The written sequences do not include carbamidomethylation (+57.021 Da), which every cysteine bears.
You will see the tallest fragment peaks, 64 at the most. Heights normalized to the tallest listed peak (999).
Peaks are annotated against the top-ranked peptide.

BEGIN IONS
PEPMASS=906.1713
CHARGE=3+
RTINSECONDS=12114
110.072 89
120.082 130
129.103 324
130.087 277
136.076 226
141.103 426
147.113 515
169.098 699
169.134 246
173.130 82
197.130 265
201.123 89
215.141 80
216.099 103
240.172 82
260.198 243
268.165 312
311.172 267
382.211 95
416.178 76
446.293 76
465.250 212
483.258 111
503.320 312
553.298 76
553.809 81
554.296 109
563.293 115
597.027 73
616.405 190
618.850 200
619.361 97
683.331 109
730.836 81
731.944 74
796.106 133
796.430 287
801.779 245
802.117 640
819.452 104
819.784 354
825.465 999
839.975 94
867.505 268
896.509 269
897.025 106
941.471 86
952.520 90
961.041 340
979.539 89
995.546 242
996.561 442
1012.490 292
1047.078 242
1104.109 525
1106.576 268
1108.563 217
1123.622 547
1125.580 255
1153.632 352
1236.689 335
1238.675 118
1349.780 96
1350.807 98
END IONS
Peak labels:
- H immonium, 110.072
- y_1-H2O, 129.103
- y_1-NH3, 130.087
- AP-CO internal, 141.103
- y_1, 147.113
- AP internal, 169.098
- b_4-NH3^2, 197.130
- y_4-NH3^2, 215.141
- NT internal, 216.099
- y_2, 260.198
- APV internal, 268.165
- PVN internal, 311.172
- APVN internal, 382.211
- NTAE internal, 416.178
- y_4, 446.293
- PVNTA internal, 483.258
- y_5, 503.320
- y_10-H2O^2, 553.298
- y_10-NH3^2, 553.809
- y_6, 616.405
- y_11^2, 618.850
- y_13^2, 731.944
- y_22^3, 801.779
- y_22^3 13C, 802.117
- y_15^2, 839.975
- y_8, 867.505
- y_16^2, 896.509
- y_17-NH3^2, 952.520
- y_17^2, 961.041
- y_9, 995.546
- y_18^2, 996.561
- y_19^2, 1047.078
- y_20^2, 1104.109
- y_10-NH3, 1106.576
- y_10, 1123.622
- y_21^2, 1153.632
- y_11, 1236.689
- y_12, 1349.780
Interpretation: LKAPVNTAELTDLLIQQNHIGSVIK with an M+1 precursor (80%); else LKAPVN[Deamidated]TAELTDLLIQQNHIGSVIK (10%)
The extra dalton could be deamidation or an isotope peak.
From protein: BRCA2 and CDKN1A-interacting protein (BCCIP, Q9P287) | Residues: 83-107 | Species: Homo sapiens

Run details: Species: Homo sapiens. Sample details: method: Q Exactive, LC-MS/MS. The experiment used HCD for fragmentation.